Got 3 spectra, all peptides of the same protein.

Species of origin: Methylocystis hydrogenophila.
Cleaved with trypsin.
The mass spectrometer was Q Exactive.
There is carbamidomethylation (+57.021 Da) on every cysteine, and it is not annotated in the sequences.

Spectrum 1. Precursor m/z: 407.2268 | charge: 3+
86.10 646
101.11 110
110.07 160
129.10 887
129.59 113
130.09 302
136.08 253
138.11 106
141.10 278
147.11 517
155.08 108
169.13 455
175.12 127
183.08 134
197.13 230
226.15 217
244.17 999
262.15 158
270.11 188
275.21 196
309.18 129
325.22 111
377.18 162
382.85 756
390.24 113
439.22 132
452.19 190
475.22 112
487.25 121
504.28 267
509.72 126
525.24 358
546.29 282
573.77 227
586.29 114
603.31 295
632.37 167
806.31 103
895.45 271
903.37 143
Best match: KPVYDLNDKK - almost certain, 99%
Identified fragments:
mz,ion
86.10,Imm-L/I
101.11,a1
129.10,y1-H2O
129.59,y2-NH3++
130.09,y1-NH3
136.08,Imm-Y
138.11,y2++
147.11,y1
169.13,internal-PV-CO
197.13,internal-PV
226.15,b2
275.21,y2
309.18,y5++
325.22,b3
390.24,y3
475.22,internal-PVYD
487.25,y4-NH3
504.28,y4
546.29,y9++
586.29,b5-NH3
603.31,b5
895.45,y7

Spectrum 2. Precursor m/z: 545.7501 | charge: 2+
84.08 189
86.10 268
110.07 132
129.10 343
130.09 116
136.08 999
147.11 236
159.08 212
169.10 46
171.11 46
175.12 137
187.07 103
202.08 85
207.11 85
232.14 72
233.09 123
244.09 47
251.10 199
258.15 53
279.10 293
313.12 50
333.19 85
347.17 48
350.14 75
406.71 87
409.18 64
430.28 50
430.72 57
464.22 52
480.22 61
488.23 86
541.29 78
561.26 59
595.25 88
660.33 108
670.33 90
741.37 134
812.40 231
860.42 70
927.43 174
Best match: YDAAEHAWK - almost certain, 99%
Identified fragments:
mz,ion
84.08,Imm-K-NH3
110.07,Imm-H
129.10,y1-H2O
130.09,y1-NH3
136.08,Imm-Y
147.11,y1
159.08,internal-DA-CO
187.07,internal-DA
251.10,a2
279.10,b2
333.19,y2
350.14,b3
406.71,y7++
409.18,internal-AAEH
464.22,y8++
541.29,y4
670.33,y5
741.37,y6
812.40,y7
927.43,y8

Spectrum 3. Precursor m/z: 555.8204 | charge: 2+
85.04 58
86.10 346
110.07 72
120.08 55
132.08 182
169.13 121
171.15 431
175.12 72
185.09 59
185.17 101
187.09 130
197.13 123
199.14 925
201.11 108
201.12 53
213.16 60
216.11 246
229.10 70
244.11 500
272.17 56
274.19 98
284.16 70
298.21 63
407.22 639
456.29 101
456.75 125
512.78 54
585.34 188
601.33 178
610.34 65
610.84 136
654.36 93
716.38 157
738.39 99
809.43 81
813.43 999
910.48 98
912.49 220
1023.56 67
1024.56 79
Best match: VVVPMEALPR - almost certain, 99%
Identified fragments:
mz,ion
86.10,Imm-L/I
169.13,internal-VP-CO
171.15,a2
175.12,y1
197.13,internal-VP
199.14,b2
201.11,internal-PM-CO
229.10,internal-PM
272.17,y2
298.21,b3
407.22,y7++
456.29,y4
456.75,y8++
585.34,y5
716.38,y6
813.43,y7
912.49,y8
Likely also present: GWISPVLTAHPTEVR (3+), giving b2 244.11, y2 274.19, y5 601.33, y6 738.39, y7 809.43, y8 910.48, y9 1023.56

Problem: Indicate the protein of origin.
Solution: PRC-barrel domain containing protein (EHO51_06325, A0A3G8M4W6, Methylocystis rosea).

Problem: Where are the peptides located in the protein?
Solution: VVVPMEALPR (32-41), KPVYDLNDKK (52-61), YDAAEHAWK (128-136).

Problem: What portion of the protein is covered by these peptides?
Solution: The peptides include 29 of the 138 residues of the protein (21%).